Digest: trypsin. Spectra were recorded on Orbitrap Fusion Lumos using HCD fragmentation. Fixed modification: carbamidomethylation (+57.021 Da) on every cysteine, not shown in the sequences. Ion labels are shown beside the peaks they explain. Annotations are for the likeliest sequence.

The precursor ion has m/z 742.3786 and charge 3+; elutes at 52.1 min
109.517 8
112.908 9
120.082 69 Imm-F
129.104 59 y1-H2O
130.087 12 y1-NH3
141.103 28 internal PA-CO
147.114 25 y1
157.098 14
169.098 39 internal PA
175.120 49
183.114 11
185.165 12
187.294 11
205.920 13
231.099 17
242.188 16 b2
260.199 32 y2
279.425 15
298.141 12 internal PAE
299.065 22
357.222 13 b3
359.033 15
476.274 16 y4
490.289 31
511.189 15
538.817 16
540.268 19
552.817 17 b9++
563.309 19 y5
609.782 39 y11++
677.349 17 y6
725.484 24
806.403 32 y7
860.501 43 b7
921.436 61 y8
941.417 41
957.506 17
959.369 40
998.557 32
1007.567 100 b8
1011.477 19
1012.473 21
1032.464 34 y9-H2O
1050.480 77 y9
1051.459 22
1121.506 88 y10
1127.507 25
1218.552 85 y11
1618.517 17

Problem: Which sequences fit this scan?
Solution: LKDKVEFFPAEDENSTDIK
Assignment confidence: high, 99%